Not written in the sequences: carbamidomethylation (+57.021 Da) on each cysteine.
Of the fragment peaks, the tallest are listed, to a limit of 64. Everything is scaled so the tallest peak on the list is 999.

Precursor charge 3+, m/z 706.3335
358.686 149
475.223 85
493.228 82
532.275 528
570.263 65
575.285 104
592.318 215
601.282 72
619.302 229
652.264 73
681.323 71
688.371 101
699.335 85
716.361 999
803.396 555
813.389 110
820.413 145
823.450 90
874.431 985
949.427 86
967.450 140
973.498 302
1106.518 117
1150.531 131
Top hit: VLSEYLDM[Oxidation]FEASPSPNSSK (confidence 90%)
Modified residues: oxidation on M8
Formula: C92H141N21O34S
Monoisotopic mass: 2115.9671 Da
Mass error: +5.5 ppm
Cleavages seen: 7 of 18
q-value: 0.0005
Observed mass: 2115.979 Da
Order not shown by the fragments: V1-D7, F9-E10, P15-K19
Interpreted peaks: y7++ = 358.686, y5+ = 532.275, y6+ = 619.302, y7-NH3+ = 699.335, y7+ = 716.361, y8+ = 803.396, b7+ = 820.413, y9+ = 874.431, b8+ = 967.450

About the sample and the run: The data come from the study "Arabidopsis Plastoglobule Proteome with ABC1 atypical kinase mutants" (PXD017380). Sample source (organism): Arabidopsis thaliana. Conditions of this sample: strain: Col-0; time: 2.5 weeks growth; medium: soil, 16 hour photoperiod. The enzyme used for digestion was trypsin. The spectra were recorded on Q Exactive.